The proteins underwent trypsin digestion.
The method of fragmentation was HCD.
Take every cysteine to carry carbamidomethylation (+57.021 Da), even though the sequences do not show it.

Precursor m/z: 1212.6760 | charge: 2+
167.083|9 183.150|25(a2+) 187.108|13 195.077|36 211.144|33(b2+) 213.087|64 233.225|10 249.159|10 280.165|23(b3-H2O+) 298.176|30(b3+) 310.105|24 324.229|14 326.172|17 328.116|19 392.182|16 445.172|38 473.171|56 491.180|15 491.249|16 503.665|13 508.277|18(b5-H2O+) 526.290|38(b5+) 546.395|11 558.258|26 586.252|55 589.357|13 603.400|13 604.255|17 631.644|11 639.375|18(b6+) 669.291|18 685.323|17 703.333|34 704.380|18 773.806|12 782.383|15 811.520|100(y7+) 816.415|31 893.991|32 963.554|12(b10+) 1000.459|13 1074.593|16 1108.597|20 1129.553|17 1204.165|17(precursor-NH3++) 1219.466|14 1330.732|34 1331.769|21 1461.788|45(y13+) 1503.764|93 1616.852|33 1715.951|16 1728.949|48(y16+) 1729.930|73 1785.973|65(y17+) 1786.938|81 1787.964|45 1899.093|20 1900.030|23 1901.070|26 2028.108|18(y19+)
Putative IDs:
- PLSVELGPGIMGSIFDGIQRPLK [90%]
Chemical formula: C110H182N28O31S; Calculated mass: 2423.3247 Da; Bond coverage: 8 of 22; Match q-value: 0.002; Neutral mass: 2423.337 Da